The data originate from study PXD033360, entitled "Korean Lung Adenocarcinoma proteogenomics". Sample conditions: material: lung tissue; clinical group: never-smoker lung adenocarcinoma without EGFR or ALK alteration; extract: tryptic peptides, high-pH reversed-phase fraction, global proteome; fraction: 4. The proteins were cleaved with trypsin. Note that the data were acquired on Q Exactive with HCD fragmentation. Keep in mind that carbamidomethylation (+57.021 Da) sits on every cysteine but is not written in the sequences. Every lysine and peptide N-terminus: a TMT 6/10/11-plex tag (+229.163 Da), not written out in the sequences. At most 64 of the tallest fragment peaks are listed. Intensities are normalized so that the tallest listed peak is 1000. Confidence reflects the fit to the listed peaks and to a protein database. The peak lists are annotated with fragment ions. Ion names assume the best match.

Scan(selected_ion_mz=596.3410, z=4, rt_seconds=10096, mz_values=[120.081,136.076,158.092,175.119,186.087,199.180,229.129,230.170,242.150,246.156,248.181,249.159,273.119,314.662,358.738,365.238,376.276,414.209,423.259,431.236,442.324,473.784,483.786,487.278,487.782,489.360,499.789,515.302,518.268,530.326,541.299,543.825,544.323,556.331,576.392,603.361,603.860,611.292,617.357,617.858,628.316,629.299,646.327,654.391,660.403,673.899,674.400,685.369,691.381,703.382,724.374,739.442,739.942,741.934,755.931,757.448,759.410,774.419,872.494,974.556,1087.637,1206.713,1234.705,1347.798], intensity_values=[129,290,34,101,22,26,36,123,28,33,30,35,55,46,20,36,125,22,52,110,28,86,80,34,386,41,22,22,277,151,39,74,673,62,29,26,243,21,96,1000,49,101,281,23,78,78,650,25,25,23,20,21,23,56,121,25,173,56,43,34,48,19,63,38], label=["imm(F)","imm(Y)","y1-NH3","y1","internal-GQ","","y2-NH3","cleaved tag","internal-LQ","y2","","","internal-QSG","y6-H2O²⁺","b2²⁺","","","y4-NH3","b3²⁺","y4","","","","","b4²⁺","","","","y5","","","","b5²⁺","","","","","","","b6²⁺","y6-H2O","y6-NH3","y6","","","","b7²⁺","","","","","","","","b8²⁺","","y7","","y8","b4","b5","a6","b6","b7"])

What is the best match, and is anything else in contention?
KEEELFLYLLQSGQAR
Match probability: 99%